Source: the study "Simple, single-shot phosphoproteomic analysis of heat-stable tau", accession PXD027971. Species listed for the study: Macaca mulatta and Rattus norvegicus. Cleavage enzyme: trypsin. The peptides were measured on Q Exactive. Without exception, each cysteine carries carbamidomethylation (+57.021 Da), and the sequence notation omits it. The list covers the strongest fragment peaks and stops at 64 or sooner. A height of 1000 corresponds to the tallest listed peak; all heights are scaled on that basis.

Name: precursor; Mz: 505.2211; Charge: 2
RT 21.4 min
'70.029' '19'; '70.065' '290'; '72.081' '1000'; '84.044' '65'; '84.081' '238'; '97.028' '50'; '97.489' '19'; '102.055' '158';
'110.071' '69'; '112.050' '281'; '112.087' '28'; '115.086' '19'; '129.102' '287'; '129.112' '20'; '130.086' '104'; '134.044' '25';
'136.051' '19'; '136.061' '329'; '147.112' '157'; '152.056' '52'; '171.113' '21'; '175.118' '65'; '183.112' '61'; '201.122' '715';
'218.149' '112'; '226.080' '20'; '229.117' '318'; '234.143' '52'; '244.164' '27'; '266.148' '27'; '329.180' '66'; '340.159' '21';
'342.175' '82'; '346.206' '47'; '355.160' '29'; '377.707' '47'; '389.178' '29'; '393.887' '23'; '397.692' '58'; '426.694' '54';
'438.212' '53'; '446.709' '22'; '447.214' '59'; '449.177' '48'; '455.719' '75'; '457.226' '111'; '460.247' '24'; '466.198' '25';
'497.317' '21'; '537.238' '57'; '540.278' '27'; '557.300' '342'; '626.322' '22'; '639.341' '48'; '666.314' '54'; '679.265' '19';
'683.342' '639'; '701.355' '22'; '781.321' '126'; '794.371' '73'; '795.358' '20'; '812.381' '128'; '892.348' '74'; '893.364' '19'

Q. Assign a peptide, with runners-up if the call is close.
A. VEGS[Phospho]PNQAK
P(correct): 99%

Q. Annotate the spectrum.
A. 70.07 -> imm. P; 72.08 -> imm. V; 84.04 -> imm. E-H2O; 84.08 -> imm. K-NH3; 102.06 -> imm. E; 129.10 -> y1-H2O; 130.09 -> y1-NH3; 147.11 -> y1; 201.12 -> a2; 218.15 -> y2; 229.12 -> b2; 329.18 -> y3-NH3; 340.16 -> internal PNQ; 342.18 -> y7-H3PO4 2+; 346.21 -> y3; 355.16 -> b4-H3PO4; 460.25 -> y4; 540.28 -> y5-NH3; 557.30 -> y5; 626.32 -> y6-H3PO4; 683.34 -> y7-H3PO4; 781.32 -> y7; 812.38 -> y8-H3PO4; 892.35 -> y8-H2O

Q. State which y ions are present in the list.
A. y1, y2, y3, y4, y5 and y7.

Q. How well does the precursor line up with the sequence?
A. Computed m/z 505.2211, giving -0.1 ppm error.

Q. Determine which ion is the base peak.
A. The signal at m/z 72.081 is annotated imm. V: the immonium ion of valine.

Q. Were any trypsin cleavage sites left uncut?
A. None present.